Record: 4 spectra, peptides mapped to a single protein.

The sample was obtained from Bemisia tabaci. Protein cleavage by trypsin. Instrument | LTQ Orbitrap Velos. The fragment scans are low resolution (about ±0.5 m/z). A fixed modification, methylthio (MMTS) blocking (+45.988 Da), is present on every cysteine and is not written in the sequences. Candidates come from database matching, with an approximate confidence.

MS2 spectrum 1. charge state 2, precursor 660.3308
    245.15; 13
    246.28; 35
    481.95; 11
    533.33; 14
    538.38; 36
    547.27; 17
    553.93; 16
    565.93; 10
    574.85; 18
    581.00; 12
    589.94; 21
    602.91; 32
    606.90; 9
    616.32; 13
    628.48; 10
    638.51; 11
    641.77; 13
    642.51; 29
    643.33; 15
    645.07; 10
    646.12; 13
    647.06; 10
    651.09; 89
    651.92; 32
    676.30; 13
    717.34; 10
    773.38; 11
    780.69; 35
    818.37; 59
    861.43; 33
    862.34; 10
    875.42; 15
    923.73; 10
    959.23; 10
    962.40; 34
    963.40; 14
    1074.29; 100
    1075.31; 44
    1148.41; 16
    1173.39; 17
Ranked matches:
* DELTGKEWDVK (99%)
Peak annotations: 246.28: y2; 547.27: y4; 676.30: y5; 861.43: y7; 962.40: y8; 481.95: y8++; 538.38: y9++; 602.91: y10++; 245.15: b2; 773.38: b7; 959.23: b8; 1074.29: b9; 1173.39: b10; 616.32: a6; 651.09: p-H2O++; 862.34: y7 13C; 963.40: y8 13C; 1075.31: b9 13C

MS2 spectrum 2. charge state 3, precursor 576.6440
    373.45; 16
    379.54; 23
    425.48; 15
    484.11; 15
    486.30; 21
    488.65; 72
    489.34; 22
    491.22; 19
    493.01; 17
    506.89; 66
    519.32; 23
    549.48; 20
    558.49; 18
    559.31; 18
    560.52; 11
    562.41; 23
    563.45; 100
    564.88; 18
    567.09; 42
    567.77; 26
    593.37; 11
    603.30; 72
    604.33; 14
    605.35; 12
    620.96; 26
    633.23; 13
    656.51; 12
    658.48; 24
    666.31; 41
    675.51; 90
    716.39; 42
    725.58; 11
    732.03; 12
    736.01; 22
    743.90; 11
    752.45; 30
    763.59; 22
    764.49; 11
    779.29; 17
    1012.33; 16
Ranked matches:
* KIHPEFPYIDAEIR (99%)
Peak annotations: 603.30: y5; 716.39: y6; 488.65: y8++; 562.41: y9++; 675.51: y11++; 743.90: y12++; 752.45: b6; 425.48: b7++; 506.89: b8++; 563.45: b9++; 620.96: b10++; 656.51: b11++; 604.33: y5 13C

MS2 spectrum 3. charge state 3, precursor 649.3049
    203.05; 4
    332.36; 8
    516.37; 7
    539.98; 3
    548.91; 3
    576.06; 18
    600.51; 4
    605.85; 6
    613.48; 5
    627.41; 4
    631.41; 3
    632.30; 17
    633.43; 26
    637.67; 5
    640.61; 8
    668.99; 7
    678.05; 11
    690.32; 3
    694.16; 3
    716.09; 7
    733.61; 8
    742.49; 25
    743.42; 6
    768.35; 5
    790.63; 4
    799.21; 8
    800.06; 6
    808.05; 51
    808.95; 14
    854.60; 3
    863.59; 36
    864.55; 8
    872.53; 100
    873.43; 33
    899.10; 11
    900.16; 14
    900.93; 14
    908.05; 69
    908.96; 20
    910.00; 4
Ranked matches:
* MAEMEEEQHEADKLKK (99%)
Peak annotations: 516.37: y4; 631.41: y5; 548.91: y9++; 678.05: y11++; 742.49: y12++; 808.05: y13++; 872.53: y14++; 908.05: y15++; 203.05: b2; 332.36: b3; 716.09: b12++; 863.59: y14-H2O++; 576.06: y14-H2O+++; 899.10: y15-H2O++

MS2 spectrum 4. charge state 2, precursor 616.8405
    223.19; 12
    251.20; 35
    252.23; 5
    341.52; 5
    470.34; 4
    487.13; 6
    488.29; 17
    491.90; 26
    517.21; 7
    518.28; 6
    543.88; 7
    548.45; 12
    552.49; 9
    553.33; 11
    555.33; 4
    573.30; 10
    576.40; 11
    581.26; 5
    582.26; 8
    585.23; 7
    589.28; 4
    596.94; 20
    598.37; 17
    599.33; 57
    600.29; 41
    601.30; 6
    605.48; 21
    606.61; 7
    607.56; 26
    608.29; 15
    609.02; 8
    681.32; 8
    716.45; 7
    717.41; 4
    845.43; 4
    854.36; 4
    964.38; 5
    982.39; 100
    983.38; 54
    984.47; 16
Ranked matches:
* HLPPRDEQIK (99%)
Peak annotations: 517.21: y4; 982.39: y8; 491.90: y8++; 548.45: y9++; 251.20: b2; 716.45: b6; 845.43: b7; 223.19: a2; 573.30: a5; 983.38: y8 13C

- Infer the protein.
  Glycerol-3-phosphate dehydrogenase (BEMITA_LOCUS6908, A0A9P0F3C6).

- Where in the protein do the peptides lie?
  HLPPRDEQIK (51-60), DELTGKEWDVK (264-274), KIHPEFPYIDAEIR (520-533), MAEMEEEQHEADKLKK (699-714).

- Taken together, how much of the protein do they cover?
  51 of 725 residues; coverage 7%.